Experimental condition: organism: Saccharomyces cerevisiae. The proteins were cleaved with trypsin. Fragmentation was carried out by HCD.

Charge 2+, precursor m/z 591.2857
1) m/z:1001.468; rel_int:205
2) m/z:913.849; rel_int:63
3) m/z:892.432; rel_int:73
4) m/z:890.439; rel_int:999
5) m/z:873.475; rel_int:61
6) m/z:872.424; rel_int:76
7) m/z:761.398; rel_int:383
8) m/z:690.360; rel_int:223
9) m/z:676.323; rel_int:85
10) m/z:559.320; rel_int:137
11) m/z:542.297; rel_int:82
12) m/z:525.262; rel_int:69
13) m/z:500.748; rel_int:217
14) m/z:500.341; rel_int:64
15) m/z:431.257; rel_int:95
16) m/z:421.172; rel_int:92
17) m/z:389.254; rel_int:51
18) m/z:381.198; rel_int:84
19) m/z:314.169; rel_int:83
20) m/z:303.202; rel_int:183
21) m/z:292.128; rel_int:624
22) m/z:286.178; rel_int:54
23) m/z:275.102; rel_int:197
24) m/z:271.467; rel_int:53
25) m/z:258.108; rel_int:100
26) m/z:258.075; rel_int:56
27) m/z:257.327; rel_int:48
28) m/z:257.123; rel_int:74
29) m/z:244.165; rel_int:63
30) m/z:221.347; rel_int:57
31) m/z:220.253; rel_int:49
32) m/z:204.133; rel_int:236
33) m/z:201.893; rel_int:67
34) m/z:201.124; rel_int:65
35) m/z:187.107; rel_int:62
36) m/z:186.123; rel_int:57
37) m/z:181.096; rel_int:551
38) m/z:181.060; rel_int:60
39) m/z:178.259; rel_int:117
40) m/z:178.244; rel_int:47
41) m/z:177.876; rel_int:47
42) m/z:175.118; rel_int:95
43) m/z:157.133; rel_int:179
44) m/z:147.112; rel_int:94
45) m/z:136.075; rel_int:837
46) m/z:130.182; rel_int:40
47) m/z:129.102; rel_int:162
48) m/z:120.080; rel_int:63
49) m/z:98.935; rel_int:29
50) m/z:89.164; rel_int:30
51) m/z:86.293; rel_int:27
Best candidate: YQEAMQQVGK, very strong
Modifications: none
Elemental formula: C50H80N14O17S
Error: +1.9 ppm
Intensity explained: 70%
Backbone bonds with an ion: 8 of 9
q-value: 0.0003
Order taken from the database: Y1-Q2
Fragment annotation: 129.10 -> y1-H2O, 136.08 -> immonium Y, 147.11 -> y1, 186.12 -> y2-H2O, 187.11 -> y2-NH3, 204.13 -> y2, 257.12 -> int QQ, 258.11 -> int QE, 275.10 -> b2-NH3, 286.18 -> y3-NH3, 292.13 -> b2, 303.20 -> y3, 381.20 -> y7++, 421.17 -> b3, 431.26 -> y4, 500.75 -> y9-H2O++, 542.30 -> y5-NH3, 559.32 -> y5, 690.36 -> y6, 761.40 -> y7, 872.42 -> y8-H2O, 890.44 -> y8, 1001.47 -> y9-NH3